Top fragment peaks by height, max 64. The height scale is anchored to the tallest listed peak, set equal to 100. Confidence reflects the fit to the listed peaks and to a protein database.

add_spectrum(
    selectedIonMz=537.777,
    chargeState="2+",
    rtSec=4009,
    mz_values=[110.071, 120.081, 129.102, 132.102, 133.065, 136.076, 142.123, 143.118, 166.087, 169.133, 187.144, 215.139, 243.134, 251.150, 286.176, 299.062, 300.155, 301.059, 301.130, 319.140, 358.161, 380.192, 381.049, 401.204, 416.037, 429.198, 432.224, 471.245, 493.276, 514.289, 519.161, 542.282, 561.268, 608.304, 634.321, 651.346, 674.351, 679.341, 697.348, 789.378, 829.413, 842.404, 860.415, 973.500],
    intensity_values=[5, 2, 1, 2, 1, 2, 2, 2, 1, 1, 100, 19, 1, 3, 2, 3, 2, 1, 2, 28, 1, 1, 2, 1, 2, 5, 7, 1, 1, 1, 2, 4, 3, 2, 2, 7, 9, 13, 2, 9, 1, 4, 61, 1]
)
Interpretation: TIADLELHY
Certainty: 0.99
Also possible: none in contention
Elemental formula: C49H75N11O16
Share of listed intensity explained: 84%
Bond coverage: 7 of 8
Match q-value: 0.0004
Protein match: Desmoplakin (DSP, P15924)
Measured neutral mass: 1073.539 Da
Peak labels: 110.07 = imm. H; 136.08 = imm. Y; 187.14 = a2+; 215.14 = b2+; 243.13 = int LE; 251.15 = int LH; 286.18 = b3+; 300.16 = int IAD; 301.13 = y2-H2O+; 319.14 = y2+; 358.16 = int DLE; 380.19 = int ELH; 401.20 = b4+; 429.20 = int ADLE; 432.22 = y3+; 471.25 = int DLEL; 493.28 = int LELH; 514.29 = b5+; 561.27 = y4+; 674.35 = y5+; 789.38 = y6+; 842.40 = y7-H2O+; 860.42 = y7+; 973.50 = y8+

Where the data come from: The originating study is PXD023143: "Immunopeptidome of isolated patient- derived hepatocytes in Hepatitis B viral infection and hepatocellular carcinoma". Taxonomy: Homo sapiens. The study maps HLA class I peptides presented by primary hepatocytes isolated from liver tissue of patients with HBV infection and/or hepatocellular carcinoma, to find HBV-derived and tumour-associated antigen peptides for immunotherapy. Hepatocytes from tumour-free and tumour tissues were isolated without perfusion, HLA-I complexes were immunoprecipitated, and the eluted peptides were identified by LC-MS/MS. Sample details: extract: HLA-I bound peptides (immunoprecipitation). The peptides were measured without protease digestion. The instrument in this experiment was Orbitrap Fusion Lumos; ions were fragmented by HCD.